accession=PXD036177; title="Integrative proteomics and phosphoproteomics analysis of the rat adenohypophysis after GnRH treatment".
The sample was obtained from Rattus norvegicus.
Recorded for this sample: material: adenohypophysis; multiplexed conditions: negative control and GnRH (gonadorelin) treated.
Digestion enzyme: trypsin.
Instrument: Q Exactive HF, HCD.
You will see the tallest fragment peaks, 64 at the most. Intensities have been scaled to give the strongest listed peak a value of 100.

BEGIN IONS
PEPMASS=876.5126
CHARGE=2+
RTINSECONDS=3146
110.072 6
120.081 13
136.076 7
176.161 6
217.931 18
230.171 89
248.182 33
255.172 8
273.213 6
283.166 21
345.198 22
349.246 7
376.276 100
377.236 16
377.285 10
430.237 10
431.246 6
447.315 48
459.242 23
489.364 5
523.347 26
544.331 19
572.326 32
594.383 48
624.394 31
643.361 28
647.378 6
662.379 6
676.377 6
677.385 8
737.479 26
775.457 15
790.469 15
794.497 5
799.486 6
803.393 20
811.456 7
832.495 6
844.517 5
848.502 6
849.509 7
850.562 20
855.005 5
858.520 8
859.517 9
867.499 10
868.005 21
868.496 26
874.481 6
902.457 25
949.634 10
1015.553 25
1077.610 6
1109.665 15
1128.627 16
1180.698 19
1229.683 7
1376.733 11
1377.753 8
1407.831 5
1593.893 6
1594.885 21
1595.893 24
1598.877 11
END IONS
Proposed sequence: (+229.16)-DNIAC(+57.02)VILTFK(+229.16) (very strong, 99%)
Molecular formula: C74[13C]8H136N16[15N]2O21S
Calculated mass: 1751.0057 Da
Mass error: +2.8 ppm
Share of listed intensity explained: 56%
Cleavages seen: 10 of 10
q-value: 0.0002
Protein: Glucose-6-phosphate 1-dehydrogenase (G6pdx, P05370)
Residues whose order the peaks leave open: none
Labelled peaks: y1 = 376.28 | tag ion = 230.17 | b3 = 572.33 | y3 = 624.39 | b4 = 643.36 | y4 = 737.48 | y2 = 523.35 | b6 = 902.46 | b7 = 1015.55 | b2 = 459.24 | b1 = 345.20 | p-17^2+ = 868.01 | y5 = 850.56 | b5 = 803.39 | a3 = 544.33 | y8 = 1180.70 | b8 = 1128.63 | y7 = 1109.67 | imm F = 120.08 | b10 = 1376.73 | y6 = 949.63 | p-18^2+ = 867.50 | b9 = 1229.68 | a2 = 431.25 | y10 = 1407.83